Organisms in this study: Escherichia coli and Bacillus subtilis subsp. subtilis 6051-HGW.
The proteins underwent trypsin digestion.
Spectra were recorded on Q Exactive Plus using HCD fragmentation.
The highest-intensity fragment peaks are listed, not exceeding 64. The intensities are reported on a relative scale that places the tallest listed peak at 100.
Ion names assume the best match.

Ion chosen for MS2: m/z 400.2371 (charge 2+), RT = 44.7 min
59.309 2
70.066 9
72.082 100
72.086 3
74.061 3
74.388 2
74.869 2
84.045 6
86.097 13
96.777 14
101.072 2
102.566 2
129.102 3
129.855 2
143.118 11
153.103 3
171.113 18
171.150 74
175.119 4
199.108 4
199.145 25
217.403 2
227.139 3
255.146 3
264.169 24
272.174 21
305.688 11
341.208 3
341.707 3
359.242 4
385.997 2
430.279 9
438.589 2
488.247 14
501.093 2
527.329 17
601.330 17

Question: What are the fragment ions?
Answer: y1 +R = 175.119; y2 +P = 272.174; y4 +SE = 488.247; y5 +L = 601.330; b2 +VV = 199.145; y2-NH3 = 255.146; a2 = 171.150; immonium P = 70.066; immonium V = 72.082; immonium E-H2O = 84.045; immonium L/I = 86.097

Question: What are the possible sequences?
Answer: VVLSEPR (95%)